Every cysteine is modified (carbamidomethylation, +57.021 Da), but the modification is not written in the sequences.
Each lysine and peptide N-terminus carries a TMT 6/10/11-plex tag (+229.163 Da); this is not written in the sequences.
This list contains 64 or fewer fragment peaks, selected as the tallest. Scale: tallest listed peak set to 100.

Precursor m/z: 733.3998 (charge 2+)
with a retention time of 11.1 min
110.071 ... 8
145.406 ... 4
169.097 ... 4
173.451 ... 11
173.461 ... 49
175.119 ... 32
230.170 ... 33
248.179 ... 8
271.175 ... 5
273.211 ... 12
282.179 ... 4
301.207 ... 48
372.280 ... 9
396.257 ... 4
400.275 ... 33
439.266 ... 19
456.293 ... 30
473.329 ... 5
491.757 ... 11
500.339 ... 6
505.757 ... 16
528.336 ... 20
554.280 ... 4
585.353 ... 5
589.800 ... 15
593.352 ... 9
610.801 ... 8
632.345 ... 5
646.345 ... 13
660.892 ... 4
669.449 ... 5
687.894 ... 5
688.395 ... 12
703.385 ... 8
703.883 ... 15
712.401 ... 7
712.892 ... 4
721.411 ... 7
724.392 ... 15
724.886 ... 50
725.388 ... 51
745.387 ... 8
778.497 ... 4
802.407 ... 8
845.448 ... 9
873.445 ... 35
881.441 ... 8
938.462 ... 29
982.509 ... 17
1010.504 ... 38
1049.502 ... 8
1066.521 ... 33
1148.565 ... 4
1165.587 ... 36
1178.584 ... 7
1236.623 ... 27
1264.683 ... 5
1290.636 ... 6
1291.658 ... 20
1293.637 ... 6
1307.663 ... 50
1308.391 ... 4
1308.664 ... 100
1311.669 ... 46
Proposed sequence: AVQGCGAHPAIR, probability 99%
Mods: only the fixed ones
Chemical formula: C59[13C]4H105N20[15N]O17S
Calculated monoisotopic mass: 1464.7823 Da
Intensity explained: 61%
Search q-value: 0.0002
Source protein: Neurofibromin (NF1, P21359)
Organism: Homo sapiens
Precursor neutral mass: 1464.785 Da
Residues the ladder does not order: none
Peaks accounted for: 725.388 = prec-NH3 2+ isotope, 724.886 = prec-NH3 2+, 301.207 = b(1), 1010.504 = b(8), 1165.587 = y(11), 873.445 = b(7), 230.170 = whole tag, 1066.521 = y(10), 400.275 = b(2), 175.119 = y(1), 456.293 = y(4), 938.462 = y(9), 528.336 = b(3), 439.266 = y(4)-NH3, 982.509 = a(8), 505.757 = b(8) 2+, 724.392 = prec-H2O 2+, 589.800 = b(10) 2+, 646.345 = b(11) 2+, 273.211 = a(1), 845.448 = a(7), 372.280 = a(2), 593.352 = y(5), 802.407 = b(6), 1049.502 = y(10)-NH3, 745.387 = b(5), 110.071 = immonium H, 881.441 = y(8), 1178.584 = b(10), 721.411 = y(7), 500.339 = a(3), 271.175 = y(2)-NH3, 585.353 = b(4), 554.280 = b(9) 2+, 1148.565 = y(11)-NH3, 282.179 = int PAI, 169.097 = int PA

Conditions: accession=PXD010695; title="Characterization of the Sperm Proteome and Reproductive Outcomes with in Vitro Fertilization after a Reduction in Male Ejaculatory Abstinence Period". The sample was taken from Homo sapiens. The protease used was trypsin. Spectra were acquired by HCD fragmentation; the instrument was Orbitrap Fusion.